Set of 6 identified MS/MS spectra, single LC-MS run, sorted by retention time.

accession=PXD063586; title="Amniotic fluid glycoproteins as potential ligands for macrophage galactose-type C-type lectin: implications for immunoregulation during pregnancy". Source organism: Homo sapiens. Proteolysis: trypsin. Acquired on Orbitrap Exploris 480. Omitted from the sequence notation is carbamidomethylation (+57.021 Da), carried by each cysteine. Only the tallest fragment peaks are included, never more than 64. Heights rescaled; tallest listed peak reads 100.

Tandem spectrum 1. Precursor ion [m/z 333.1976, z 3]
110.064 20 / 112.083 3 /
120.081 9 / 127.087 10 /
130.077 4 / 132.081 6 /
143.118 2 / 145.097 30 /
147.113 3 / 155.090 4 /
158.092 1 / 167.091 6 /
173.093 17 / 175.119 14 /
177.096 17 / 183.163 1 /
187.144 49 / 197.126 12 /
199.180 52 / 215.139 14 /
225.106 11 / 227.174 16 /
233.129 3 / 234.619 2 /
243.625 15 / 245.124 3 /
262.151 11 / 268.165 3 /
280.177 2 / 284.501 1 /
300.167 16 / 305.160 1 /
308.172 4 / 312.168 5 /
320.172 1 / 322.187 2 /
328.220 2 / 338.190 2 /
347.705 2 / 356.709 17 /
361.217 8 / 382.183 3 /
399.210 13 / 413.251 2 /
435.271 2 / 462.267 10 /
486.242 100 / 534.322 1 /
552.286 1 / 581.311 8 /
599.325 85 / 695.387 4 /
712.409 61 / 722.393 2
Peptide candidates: {"ATILISHSR": "99%"}
Mods: none
Elemental formula: C43H76N14O13
Calculated mass: 996.5716 Da
Mass error: -0.7 ppm
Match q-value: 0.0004
Protein's organism: Homo sapiens
Neutral mass: 996.571 Da
Fragment annotation:
110.064 20 (?) / 112.083 3 (?) /
120.081 9 (?) / 127.087 10 (?) /
130.077 4 (?) / 132.081 6 (?) /
143.118 2 (?) / 145.097 30 (a2) /
147.113 3 (?) / 155.090 4 (?) /
158.092 1 (y1-NH3) / 167.091 6 (?) /
173.093 17 (b2) / 175.119 14 (y1) /
177.096 17 (?) / 183.163 1 (?) /
187.144 49 (internal TI-CO) / 197.126 12 (?) /
199.180 52 (internal IL-CO) / 215.139 14 (internal TI) /
225.106 11 (?) / 227.174 16 (internal IL) /
233.129 3 (?) / 234.619 2 (y4-H2O++) /
243.625 15 (y4++) / 245.124 3 (y2-NH3) /
262.151 11 (y2) / 268.165 3 (b3-H2O) /
280.177 2 (?) / 284.501 1 (?) /
300.167 16 (y5++) / 305.160 1 (?) /
308.172 4 (?) / 312.168 5 (?) /
320.172 1 (?) / 322.187 2 (?) /
328.220 2 (?) / 338.190 2 (?) /
347.705 2 (y6-H2O++) / 356.709 17 (y6++) /
361.217 8 (?) / 382.183 3 (y3-NH3) /
399.210 13 (y3) / 413.251 2 (y7++) /
435.271 2 (?) / 462.267 10 (?) /
486.242 100 (y4) / 534.322 1 (?) /
552.286 1 (?) / 581.311 8 (y5-H2O) /
599.325 85 (y5) / 695.387 4 (y6-NH3) /
712.409 61 (y6) / 722.393 2 (?)

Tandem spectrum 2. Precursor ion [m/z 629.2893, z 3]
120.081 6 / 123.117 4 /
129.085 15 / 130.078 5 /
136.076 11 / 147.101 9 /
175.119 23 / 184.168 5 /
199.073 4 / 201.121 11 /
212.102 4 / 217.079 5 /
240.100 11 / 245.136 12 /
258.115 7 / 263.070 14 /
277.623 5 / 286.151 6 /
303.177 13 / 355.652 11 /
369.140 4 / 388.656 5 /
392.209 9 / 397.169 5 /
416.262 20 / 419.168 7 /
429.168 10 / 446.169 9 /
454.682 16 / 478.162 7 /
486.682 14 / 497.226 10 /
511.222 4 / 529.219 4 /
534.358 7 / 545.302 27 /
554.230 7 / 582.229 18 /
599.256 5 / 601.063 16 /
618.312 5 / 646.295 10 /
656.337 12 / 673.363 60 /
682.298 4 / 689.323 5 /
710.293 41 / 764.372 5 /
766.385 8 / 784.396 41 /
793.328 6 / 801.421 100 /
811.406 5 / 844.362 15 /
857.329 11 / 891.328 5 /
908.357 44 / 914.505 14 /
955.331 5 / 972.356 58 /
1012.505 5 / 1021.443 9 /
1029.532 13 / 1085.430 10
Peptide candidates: {"DRM[Oxidation]YQM[Oxidation]DIQQELQR": "99%"}
Mods: oxidation on M3 and oxidation on M6
Elemental formula: C76H124N24O28S2
Calculated mass: 1884.8458 Da
Mass error: +0.1 ppm
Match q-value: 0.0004
Protein's organism: Homo sapiens
Neutral mass: 1884.846 Da
Fragment annotation:
120.081 6 (?) / 123.117 4 (?) /
129.085 15 (?) / 130.078 5 (?) /
136.076 11 (imm Y) / 147.101 9 (?) /
175.119 23 (y1) / 184.168 5 (?) /
199.073 4 (?) / 201.121 11 (?) /
212.102 4 (?) / 217.079 5 (?) /
240.100 11 (?) / 245.136 12 (?) /
258.115 7 (?) / 263.070 14 (internal M[Oxidation]D) /
277.623 5 (?) / 286.151 6 (y2-NH3) /
303.177 13 (y2) / 355.652 11 (b5++) /
369.140 4 (?) / 388.656 5 (?) /
392.209 9 (y6-H2O++) / 397.169 5 (?) /
416.262 20 (y3) / 419.168 7 (b3) /
429.168 10 (b6++) / 446.169 9 (?) /
454.682 16 (?) / 478.162 7 (?) /
486.682 14 (b7++) / 497.226 10 (?) /
511.222 4 (?) / 529.219 4 (?) /
534.358 7 (?) / 545.302 27 (y4) /
554.230 7 (?) / 582.229 18 (b4) /
599.256 5 (?) / 601.063 16 (?) /
618.312 5 (?) / 646.295 10 (b5-CH4SO) /
656.337 12 (y5-NH3) / 673.363 60 (y5) /
682.298 4 (a5) / 689.323 5 (?) /
710.293 41 (b5) / 764.372 5 (?) /
766.385 8 (?) / 784.396 41 (y6-NH3) /
793.328 6 (b6-CH4SO) / 801.421 100 (y6) /
811.406 5 (?) / 844.362 15 (?) /
857.329 11 (b6) / 891.328 5 (?) /
908.357 44 (b7-CH4SO) / 914.505 14 (y7) /
955.331 5 (b7-NH3) / 972.356 58 (b7) /
1012.505 5 (y8-NH3) / 1021.443 9 (b8-CH4SO) /
1029.532 13 (y8) / 1085.430 10 (b8)

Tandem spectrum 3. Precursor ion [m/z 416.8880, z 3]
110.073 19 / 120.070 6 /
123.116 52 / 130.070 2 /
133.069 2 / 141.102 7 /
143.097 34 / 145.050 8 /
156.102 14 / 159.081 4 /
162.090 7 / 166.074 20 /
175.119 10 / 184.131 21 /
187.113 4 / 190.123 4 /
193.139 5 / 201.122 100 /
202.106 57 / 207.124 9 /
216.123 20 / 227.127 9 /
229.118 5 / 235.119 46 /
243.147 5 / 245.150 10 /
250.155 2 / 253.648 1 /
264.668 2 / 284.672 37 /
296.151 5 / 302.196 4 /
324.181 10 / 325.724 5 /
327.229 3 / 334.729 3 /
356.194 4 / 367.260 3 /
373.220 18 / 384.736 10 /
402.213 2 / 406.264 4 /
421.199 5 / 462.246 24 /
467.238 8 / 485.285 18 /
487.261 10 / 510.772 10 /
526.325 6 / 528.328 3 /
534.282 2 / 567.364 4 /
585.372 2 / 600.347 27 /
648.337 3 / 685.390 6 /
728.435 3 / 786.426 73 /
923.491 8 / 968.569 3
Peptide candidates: {"DIPHWLNPTR": "99%"}
Mods: none
Elemental formula: C57H85N17O15
Calculated mass: 1247.6411 Da
Mass error: +0.9 ppm
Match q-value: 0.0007
Protein's organism: Homo sapiens
Neutral mass: 1247.642 Da
Fragment annotation:
110.073 19 (imm H) / 120.070 6 (?) /
123.116 52 (?) / 130.070 2 (?) /
133.069 2 (?) / 141.102 7 (?) /
143.097 34 (?) / 145.050 8 (?) /
156.102 14 (?) / 159.081 4 (?) /
162.090 7 (?) / 166.074 20 (?) /
175.119 10 (y1) / 184.131 21 (?) /
187.113 4 (y3++) / 190.123 4 (?) /
193.139 5 (?) / 201.122 100 (a2) /
202.106 57 (?) / 207.124 9 (?) /
216.123 20 (?) / 227.127 9 (?) /
229.118 5 (b2) / 235.119 46 (?) /
243.147 5 (?) / 245.150 10 (?) /
250.155 2 (?) / 253.648 1 (?) /
264.668 2 (?) / 284.672 37 (?) /
296.151 5 (?) / 302.196 4 (?) /
324.181 10 (?) / 325.724 5 (?) /
327.229 3 (?) / 334.729 3 (?) /
356.194 4 (y3-NH3) / 367.260 3 (?) /
373.220 18 (y3) / 384.736 10 (?) /
402.213 2 (?) / 406.264 4 (?) /
421.199 5 (internal PHW) / 462.246 24 (y7++) /
467.238 8 (?) / 485.285 18 (?) /
487.261 10 (y4) / 510.772 10 (y8++) /
526.325 6 (?) / 528.328 3 (?) /
534.282 2 (internal IPHW) / 567.364 4 (?) /
585.372 2 (?) / 600.347 27 (y5) /
648.337 3 (?) / 685.390 6 (?) /
728.435 3 (?) / 786.426 73 (y6) /
923.491 8 (y7) / 968.569 3 (?)

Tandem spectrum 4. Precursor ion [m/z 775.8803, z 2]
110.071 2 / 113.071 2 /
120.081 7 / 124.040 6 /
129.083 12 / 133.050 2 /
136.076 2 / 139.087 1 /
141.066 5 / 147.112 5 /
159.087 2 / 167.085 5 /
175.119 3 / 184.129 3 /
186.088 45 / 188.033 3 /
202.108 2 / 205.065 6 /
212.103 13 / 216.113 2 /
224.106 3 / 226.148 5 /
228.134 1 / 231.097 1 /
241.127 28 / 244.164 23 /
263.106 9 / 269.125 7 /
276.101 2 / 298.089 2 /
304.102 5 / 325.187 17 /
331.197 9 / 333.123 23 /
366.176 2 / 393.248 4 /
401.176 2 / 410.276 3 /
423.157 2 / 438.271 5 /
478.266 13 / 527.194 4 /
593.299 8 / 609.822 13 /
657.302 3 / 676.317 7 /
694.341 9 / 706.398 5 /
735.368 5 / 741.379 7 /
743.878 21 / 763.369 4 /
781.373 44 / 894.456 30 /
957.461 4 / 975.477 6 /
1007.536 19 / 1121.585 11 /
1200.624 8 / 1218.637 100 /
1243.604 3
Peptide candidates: {"GAGM[Oxidation]PNLISTDFSPK": "99%"}
Mods: oxidation on M4
Elemental formula: C67H107N17O23S
Calculated mass: 1549.7446 Da
Mass error: +0.9 ppm
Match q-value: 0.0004
Protein's organism: Homo sapiens
Neutral mass: 1549.746 Da
Fragment annotation:
110.071 2 (?) / 113.071 2 (?) /
120.081 7 (imm F) / 124.040 6 (?) /
129.083 12 (?) / 133.050 2 (?) /
136.076 2 (?) / 139.087 1 (?) /
141.066 5 (?) / 147.112 5 (y1) /
159.087 2 (?) / 167.085 5 (?) /
175.119 3 (?) / 184.129 3 (?) /
186.088 45 (b3) / 188.033 3 (?) /
202.108 2 (?) / 205.065 6 (internal GM[Oxidation]) /
212.103 13 (internal PN) / 216.113 2 (?) /
224.106 3 (?) / 226.148 5 (?) /
228.134 1 (internal NL) / 231.097 1 (?) /
241.127 28 (?) / 244.164 23 (y2) /
263.106 9 (?) / 269.125 7 (b4-CH4SO) /
276.101 2 (internal AGM[Oxidation]) / 298.089 2 (?) /
304.102 5 (?) / 325.187 17 (internal PNL) /
331.197 9 (y3) / 333.123 23 (b4) /
366.176 2 (b5-CH4SO) / 393.248 4 (?) /
401.176 2 (?) / 410.276 3 (?) /
423.157 2 (?) / 438.271 5 (internal PNLI) /
478.266 13 (y4) / 527.194 4 (b6-NH3) /
593.299 8 (y5) / 609.822 13 (y11++) /
657.302 3 (b7) / 676.317 7 (?) /
694.341 9 (y6) / 706.398 5 (?) /
735.368 5 (?) / 741.379 7 (?) /
743.878 21 (prec-CH4SO++) / 763.369 4 (y7-H2O) /
781.373 44 (y7) / 894.456 30 (y8) /
957.461 4 (?) / 975.477 6 (?) /
1007.536 19 (y9) / 1121.585 11 (y10) /
1200.624 8 (y11-H2O) / 1218.637 100 (y11) /
1243.604 3 (b13-CH4SO)

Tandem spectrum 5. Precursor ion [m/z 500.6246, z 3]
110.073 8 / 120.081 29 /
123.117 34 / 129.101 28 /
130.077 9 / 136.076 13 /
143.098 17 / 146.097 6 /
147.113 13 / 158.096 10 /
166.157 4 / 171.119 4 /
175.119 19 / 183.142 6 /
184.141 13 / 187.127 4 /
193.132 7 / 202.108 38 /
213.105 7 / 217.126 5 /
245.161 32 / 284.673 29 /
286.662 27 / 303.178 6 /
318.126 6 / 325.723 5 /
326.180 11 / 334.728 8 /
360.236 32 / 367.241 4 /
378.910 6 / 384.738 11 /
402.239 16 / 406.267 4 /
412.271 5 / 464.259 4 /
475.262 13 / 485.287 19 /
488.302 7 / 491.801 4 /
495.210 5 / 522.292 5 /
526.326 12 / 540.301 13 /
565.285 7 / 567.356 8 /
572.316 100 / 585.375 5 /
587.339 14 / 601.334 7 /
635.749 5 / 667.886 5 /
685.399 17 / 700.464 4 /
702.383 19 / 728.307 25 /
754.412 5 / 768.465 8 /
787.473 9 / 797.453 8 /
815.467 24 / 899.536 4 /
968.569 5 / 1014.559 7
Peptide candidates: {"KFPLDTLIPDGKR": "99%"}
Mods: none
Elemental formula: C69H114N18O19
Calculated mass: 1498.8508 Da
Mass error: +0.8 ppm
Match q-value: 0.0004
Protein's organism: Homo sapiens
Neutral mass: 1498.852 Da
Fragment annotation:
110.073 8 (?) / 120.081 29 (imm F) /
123.117 34 (?) / 129.101 28 (?) /
130.077 9 (b2-NH3++) / 136.076 13 (?) /
143.098 17 (?) / 146.097 6 (?) /
147.113 13 (?) / 158.096 10 (?) /
166.157 4 (?) / 171.119 4 (?) /
175.119 19 (y1) / 183.142 6 (?) /
184.141 13 (?) / 187.127 4 (?) /
193.132 7 (?) / 202.108 38 (?) /
213.105 7 (?) / 217.126 5 (?) /
245.161 32 (?) / 284.673 29 (?) /
286.662 27 (y5++) / 303.178 6 (?) /
318.126 6 (?) / 325.723 5 (?) /
326.180 11 (?) / 334.728 8 (?) /
360.236 32 (y3) / 367.241 4 (?) /
378.910 6 (?) / 384.738 11 (?) /
402.239 16 (?) / 406.267 4 (?) /
412.271 5 (?) / 464.259 4 (?) /
475.262 13 (y4) / 485.287 19 (?) /
488.302 7 (?) / 491.801 4 (?) /
495.210 5 (?) / 522.292 5 (?) /
526.326 12 (?) / 540.301 13 (internal PLDTL) /
565.285 7 (?) / 567.356 8 (?) /
572.316 100 (y5) / 585.375 5 (?) /
587.339 14 (?) / 601.334 7 (b5) /
635.749 5 (?) / 667.886 5 (?) /
685.399 17 (y6) / 700.464 4 (?) /
702.383 19 (b6) / 728.307 25 (?) /
754.412 5 (?) / 768.465 8 (?) /
787.473 9 (a7) / 797.453 8 (b7-H2O) /
815.467 24 (b7) / 899.536 4 (y8) /
968.569 5 (?) / 1014.559 7 (y9)

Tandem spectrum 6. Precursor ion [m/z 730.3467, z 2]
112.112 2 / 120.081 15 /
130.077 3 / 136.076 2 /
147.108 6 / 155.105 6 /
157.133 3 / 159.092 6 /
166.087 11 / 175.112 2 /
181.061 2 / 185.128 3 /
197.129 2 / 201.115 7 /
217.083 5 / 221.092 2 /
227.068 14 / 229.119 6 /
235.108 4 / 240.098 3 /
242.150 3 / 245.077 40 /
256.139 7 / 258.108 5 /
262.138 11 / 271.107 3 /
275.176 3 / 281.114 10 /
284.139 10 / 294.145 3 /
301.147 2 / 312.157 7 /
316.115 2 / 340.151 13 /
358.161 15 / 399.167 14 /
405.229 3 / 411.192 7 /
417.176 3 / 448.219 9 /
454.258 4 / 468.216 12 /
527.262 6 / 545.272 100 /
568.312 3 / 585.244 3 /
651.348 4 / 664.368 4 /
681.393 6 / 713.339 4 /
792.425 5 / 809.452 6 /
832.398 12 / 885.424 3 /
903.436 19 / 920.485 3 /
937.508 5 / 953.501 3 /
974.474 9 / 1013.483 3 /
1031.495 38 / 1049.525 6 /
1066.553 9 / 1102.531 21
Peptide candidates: {"EDLAGAATWPWDK": "99%"}
Mods: none
Elemental formula: C67H94N16O21
Calculated mass: 1458.6779 Da
Mass error: +0.6 ppm
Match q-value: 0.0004
Protein's organism: Homo sapiens
Neutral mass: 1458.679 Da
Fragment annotation:
112.112 2 (?) / 120.081 15 (?) /
130.077 3 (?) / 136.076 2 (?) /
147.108 6 (?) / 155.105 6 (?) /
157.133 3 (internal LA-CO) / 159.092 6 (imm W) /
166.087 11 (?) / 175.112 2 (?) /
181.061 2 (?) / 185.128 3 (internal LA) /
197.129 2 (?) / 201.115 7 (?) /
217.083 5 (a2) / 221.092 2 (?) /
227.068 14 (b2-H2O) / 229.119 6 (internal DL) /
235.108 4 (?) / 240.098 3 (?) /
242.150 3 (internal LAG) / 245.077 40 (b2) /
256.139 7 (?) / 258.108 5 (?) /
262.138 11 (y2) / 271.107 3 (?) /
275.176 3 (?) / 281.114 10 (?) /
284.139 10 (internal WP) / 294.145 3 (?) /
301.147 2 (?) / 312.157 7 (?) /
316.115 2 (?) / 340.151 13 (b3-H2O) /
358.161 15 (b3) / 399.167 14 (internal PWD) /
405.229 3 (?) / 411.192 7 (?) /
417.176 3 (?) / 448.219 9 (y3) /
454.258 4 (?) / 468.216 12 (?) /
527.262 6 (y4-H2O) / 545.272 100 (y4) /
568.312 3 (?) / 585.244 3 (internal WPWD) /
651.348 4 (?) / 664.368 4 (?) /
681.393 6 (?) / 713.339 4 (y5-H2O) /
792.425 5 (?) / 809.452 6 (?) /
832.398 12 (y6) / 885.424 3 (y7-H2O) /
903.436 19 (y7) / 920.485 3 (?) /
937.508 5 (?) / 953.501 3 (?) /
974.474 9 (y8) / 1013.483 3 (y9-H2O) /
1031.495 38 (y9) / 1049.525 6 (?) /
1066.553 9 (?) / 1102.531 21 (y10)